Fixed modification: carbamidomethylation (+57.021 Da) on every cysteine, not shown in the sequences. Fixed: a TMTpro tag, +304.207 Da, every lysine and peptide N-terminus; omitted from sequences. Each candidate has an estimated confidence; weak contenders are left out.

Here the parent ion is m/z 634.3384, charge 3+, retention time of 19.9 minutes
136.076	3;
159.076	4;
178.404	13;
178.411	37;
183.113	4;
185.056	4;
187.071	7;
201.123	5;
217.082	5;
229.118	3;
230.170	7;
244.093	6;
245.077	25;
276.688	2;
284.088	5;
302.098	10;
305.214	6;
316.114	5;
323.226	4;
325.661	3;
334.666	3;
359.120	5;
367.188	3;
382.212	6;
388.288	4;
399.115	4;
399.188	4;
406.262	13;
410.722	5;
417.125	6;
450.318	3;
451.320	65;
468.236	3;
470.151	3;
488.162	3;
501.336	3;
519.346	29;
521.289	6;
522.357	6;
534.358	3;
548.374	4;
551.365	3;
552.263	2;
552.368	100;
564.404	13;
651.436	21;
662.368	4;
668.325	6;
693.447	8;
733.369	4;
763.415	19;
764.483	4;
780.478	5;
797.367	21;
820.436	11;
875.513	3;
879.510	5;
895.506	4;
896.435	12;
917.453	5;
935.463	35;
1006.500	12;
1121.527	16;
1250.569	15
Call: TIDEGDADEVTK - very strong, 99%
PTMs: only the fixed ones
Chemical formula: C68[13C]14H135N15[15N]4O31
Precursor error: +0.6 ppm
Cleavages seen: 10 of 11
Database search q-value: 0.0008
From protein: Lysine-specific demethylase 3B (KDM3B, Q7LBC6)
Location: 1589-1600
Residues the ladder does not order: D3-E4
Fragment assignments:
136.076	3 ?;
159.076	4 internal EG-28;
178.404	13 ?;
178.411	37 ?;
183.113	4 internal VT-18;
185.056	4 ?;
187.071	7 internal EG;
201.123	5 internal VT;
217.082	5 internal DE-28;
229.118	3 internal ID;
230.170	7 ?;
244.093	6 internal GDA;
245.077	25 internal DE;
276.688	2 y2^2+;
284.088	5 internal DEG-18;
302.098	10 internal DEG;
305.214	6 whole tag;
316.114	5 internal ADE;
323.226	4 ?;
325.661	3 ?;
334.666	3 ?;
359.120	5 internal GDAD;
367.188	3 ?;
382.212	6 ?;
388.288	4 ?;
399.115	4 ?;
399.188	4 ?;
406.262	13 b1;
410.722	5 ?;
417.125	6 internal DEGD;
450.318	3 ?;
451.320	65 y1;
468.236	3 ?;
470.151	3 ?;
488.162	3 ?;
501.336	3 b2-18;
519.346	29 b2;
521.289	6 ?;
522.357	6 ?;
534.358	3 y2-18;
548.374	4 ?;
551.365	3 ?;
552.263	2 ?;
552.368	100 y2;
564.404	13 ?;
651.436	21 y3;
662.368	4 ?;
668.325	6 ?;
693.447	8 ?;
733.369	4 ?;
763.415	19 b4;
764.483	4 ?;
780.478	5 y4;
797.367	21 ?;
820.436	11 b5;
875.513	3 ?;
879.510	5 ?;
895.506	4 y5;
896.435	12 ?;
917.453	5 b6-18;
935.463	35 b6;
1006.500	12 b7;
1121.527	16 b8;
1250.569	15 b9
Another precursor seems to contribute: SEM[Oxidation]EVQDAELK, charge 3, m/z 635.00; its peaks: b2 (521.29); y2 (564.40); b3 (668.33); y3 (693.45); y4 (764.48); b4 (797.37); y5 (879.51); b5 (896.44)

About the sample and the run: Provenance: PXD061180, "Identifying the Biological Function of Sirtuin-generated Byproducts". Organism of origin: Homo sapiens. Sample conditions: strain: HCT116; material: cell lysate; extract: soluble fraction after 48-58 °C heat gradient; multiplexed treatments: water control, O-acetyl-ADP-ribose, ADP-ribose, nicotinamide, NAD, AMP (1 mM each). Digestion of the proteins employed trypsin. How were the spectra acquired? On Orbitrap Fusion Lumos, using HCD.